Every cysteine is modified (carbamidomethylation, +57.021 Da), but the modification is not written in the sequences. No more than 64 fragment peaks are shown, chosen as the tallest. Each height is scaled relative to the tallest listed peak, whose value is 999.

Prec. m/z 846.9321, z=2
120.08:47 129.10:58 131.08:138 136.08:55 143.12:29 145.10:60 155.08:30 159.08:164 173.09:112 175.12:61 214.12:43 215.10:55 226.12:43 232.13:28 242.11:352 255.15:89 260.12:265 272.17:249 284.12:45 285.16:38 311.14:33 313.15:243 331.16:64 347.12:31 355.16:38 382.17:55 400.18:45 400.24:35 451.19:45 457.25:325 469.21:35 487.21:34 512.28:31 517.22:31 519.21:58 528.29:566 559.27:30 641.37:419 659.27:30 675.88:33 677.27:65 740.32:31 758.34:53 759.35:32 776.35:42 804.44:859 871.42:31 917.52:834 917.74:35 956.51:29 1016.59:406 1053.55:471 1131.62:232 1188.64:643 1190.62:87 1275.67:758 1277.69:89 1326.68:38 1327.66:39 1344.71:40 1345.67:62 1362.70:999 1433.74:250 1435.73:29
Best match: SATASSGDVLYIAGQPR, probability 99%
PTMs: none
Elemental formula: C72H117N21O26
Theoretical neutral mass: 1691.8479 Da
Error: +1.1 ppm
Explained intensity: 84%
Backbone bonds with an ion: 14 of 16
Source protein: Integrin alpha-1 (ITGA1, P56199)
Residues: 442-458
Organism: Homo sapiens
Specificity: one end was not made by the enzyme
Labelled peaks: a2 at 131.08; imm. Y at 136.08; internal-AT-CO at 145.10; internal-AT-H2O at 155.08; b2 at 159.08; internal-AT at 173.09; y1 at 175.12; internal-DV at 215.10; internal-QP at 226.12; a3 at 232.13; b3-H2O at 242.11; y2-NH3 at 255.15; b3 at 260.12; y2 at 272.17; b4-H2O at 313.15; b4 at 331.16; b5-H2O at 400.18; y4 at 457.25; b6-H2O at 487.21; y5 at 528.29; y6 at 641.37; b8-H2O at 659.27; b8 at 677.27; b9-H2O at 758.34; y7 at 804.44; b10-H2O at 871.42; y8 at 917.52; y9 at 1016.59; y10 at 1131.62; y11 at 1188.64; y12 at 1275.67; y13-NH3 at 1345.67; y13 at 1362.70; y14 at 1433.74

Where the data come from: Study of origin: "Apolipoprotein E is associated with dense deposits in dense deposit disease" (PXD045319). The sample is from Homo sapiens. Sample conditions: material: laser-microdissected glomeruli (FFPE kidney biopsy). Digestion was done with trypsin.